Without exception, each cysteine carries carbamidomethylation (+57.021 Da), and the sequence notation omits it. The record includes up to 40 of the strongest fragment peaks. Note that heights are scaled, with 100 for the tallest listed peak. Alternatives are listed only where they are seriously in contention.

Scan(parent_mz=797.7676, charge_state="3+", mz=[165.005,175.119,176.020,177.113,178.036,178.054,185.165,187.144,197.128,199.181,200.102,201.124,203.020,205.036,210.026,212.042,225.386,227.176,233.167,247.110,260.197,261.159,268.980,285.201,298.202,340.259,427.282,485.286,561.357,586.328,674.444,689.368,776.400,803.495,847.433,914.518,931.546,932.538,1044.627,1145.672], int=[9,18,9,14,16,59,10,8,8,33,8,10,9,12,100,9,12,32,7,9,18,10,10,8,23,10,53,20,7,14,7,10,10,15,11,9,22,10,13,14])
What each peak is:
260.197 y2
187.144 y3^2+
561.357 y5
674.444 y6
803.495 y7
931.546 y8
1044.627 y9
1145.672 y10
227.176 b2
340.259 b3
914.518 y8-NH3
199.181 a2
200.102 int(GAA)
Best hit: LILFEGDGAAQMTIQELSTILK
Match probability: 90%
Calculated mass: 2390.2767 Da; Explained intensity: 29%; Protein: Transaminated amino acid decarboxylase (ARO10, Q06408); Species: Saccharomyces cerevisiae; Order not fixed by the main ion series: F4-M12, S18-T19, L21-K22

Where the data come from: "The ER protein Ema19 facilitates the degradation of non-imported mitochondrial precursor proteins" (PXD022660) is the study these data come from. Organisms in this study: Chlamydomonas reinhardtii and Saccharomyces cerevisiae. Sample conditions: material: cell lysate; medium: full medium with 2% glucose; extract: GFP-Trap co-immunoprecipitation, on-bead tryptic digest. Proteins were cut into peptides with trypsin. Instrument of acquisition: Q Exactive HF. Peaks come from MaxQuant's processed lists, in which most multiply charged fragments are given as 1+.